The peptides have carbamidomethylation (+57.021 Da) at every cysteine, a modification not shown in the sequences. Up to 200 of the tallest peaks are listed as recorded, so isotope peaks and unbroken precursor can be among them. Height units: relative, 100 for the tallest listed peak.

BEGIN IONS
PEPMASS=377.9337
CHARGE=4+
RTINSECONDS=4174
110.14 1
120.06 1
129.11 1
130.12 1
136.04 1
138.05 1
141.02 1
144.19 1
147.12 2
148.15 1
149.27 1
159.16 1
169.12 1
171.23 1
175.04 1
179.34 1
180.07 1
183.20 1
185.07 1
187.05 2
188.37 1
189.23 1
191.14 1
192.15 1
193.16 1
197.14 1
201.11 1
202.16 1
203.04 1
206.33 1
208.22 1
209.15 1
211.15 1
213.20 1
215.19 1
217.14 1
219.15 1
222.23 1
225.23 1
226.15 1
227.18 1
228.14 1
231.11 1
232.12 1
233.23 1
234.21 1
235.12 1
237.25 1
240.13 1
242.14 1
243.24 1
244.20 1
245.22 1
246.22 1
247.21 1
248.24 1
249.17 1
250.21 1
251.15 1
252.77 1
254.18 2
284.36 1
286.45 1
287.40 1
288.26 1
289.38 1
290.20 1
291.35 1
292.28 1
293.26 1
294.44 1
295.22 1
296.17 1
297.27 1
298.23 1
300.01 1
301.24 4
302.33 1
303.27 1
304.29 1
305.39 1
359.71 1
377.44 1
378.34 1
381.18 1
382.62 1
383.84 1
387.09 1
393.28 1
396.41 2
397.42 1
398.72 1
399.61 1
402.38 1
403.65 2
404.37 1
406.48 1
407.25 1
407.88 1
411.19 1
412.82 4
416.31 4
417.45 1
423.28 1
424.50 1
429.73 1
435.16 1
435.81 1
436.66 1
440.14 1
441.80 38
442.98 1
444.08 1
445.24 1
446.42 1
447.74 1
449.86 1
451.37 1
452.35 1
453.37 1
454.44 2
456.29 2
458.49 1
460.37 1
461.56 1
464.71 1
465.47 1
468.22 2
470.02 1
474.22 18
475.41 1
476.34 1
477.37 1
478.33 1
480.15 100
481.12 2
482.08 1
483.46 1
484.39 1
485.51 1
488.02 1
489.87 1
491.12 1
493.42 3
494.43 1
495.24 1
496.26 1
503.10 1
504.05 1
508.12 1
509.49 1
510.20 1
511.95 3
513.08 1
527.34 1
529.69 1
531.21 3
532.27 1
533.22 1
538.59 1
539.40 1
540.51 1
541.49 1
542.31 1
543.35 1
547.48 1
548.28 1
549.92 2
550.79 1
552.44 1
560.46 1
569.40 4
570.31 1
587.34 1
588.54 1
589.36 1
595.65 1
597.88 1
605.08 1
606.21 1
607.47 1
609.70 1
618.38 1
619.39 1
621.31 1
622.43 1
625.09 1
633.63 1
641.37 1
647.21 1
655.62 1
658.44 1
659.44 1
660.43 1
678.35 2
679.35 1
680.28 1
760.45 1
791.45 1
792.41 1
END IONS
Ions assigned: 301.24 -> y3+ +GPK | 531.21 -> y5+ +DD | 396.41 -> y7++ +LF | 493.42 -> y9++ +GH | 549.92 -> y10++ +L | 412.82 -> y11+++ +H | 441.80 -> y12+++ +S | 480.15 -> y13+++ +D | 474.22 -> y13-H2O+++ or y13-NH3+++ | 532.27 -> y5+ isotope
Peptide call: ADSHLGHLFDDGPK, confident
Mods: none | Molecular formula: C66H97N19O22 | Bonds covered: 8 of 13 | Residues whose order the peaks leave open: G6-H7, L8-F9, G12-K14

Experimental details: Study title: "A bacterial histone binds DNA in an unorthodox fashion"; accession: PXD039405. Sample conditions: organism: Bdellovibrio bacteriovorus; material: cells; extract: sucrose gradient top fraction (soluble cytosolic proteins); method: LTQ Orbitrap Velos, CID, 120 min stepped gradient. Proteins were cut into peptides with trypsin. Fragmentation = CID. Low-resolution MS/MS; allow 0.5 m/z on fragment masses.